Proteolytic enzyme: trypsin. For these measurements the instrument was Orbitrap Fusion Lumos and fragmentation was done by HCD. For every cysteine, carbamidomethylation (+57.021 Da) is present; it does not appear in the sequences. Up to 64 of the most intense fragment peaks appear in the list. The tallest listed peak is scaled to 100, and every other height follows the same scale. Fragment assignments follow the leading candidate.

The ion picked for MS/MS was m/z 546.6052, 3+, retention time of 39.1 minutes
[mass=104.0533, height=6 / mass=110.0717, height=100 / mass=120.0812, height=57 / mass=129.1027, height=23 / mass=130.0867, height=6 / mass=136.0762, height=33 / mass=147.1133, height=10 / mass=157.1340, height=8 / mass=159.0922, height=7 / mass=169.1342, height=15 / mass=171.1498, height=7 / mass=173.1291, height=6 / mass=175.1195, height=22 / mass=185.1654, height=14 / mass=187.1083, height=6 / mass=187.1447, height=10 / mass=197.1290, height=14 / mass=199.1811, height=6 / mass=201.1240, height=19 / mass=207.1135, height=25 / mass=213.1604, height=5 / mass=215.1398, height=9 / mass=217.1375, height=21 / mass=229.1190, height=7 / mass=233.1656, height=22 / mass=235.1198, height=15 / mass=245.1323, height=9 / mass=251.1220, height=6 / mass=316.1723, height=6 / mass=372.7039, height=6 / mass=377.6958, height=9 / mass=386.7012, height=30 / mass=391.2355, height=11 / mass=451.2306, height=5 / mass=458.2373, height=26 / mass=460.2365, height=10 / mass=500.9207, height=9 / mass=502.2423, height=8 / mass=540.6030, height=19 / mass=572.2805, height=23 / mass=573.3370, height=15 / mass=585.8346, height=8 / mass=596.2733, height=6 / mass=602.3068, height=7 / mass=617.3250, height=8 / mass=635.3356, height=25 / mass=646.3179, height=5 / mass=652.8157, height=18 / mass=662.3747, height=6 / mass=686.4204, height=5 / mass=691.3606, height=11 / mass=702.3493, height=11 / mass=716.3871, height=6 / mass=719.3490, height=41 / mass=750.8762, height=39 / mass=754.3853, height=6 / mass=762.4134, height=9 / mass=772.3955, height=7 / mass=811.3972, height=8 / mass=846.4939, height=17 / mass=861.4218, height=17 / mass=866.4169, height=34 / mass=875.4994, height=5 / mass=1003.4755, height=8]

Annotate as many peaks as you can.
104.0533 M immonium, 110.0717 H immonium, 120.0812 F immonium, 169.1342 int(PV-CO), 175.1195 y1, 185.1654 int(VI-CO), 197.1290 int(PV), 213.1604 int(VI), 235.1198 b2, 377.6958 b7-H2O^2, 386.7012 b7^2, 451.2306 b8-H2O^2, 458.2373 y4, 460.2365 b8^2, 500.9207 y13^3, 502.2423 y8^2, 540.6030 prec-H2O^3, 572.2805 y5, 596.2733 y10^2, 617.3250 b6-H2O, 635.3356 b6, 652.8157 y11^2, 702.3493 y12^2, 719.3490 y6, 750.8762 y13^2, 754.3853 b7-H2O, 772.3955 b7, 866.4169 y7, 1003.4755 y8

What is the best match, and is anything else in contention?
HPVIGMHFFNPADR
Confidence: very strong, 99%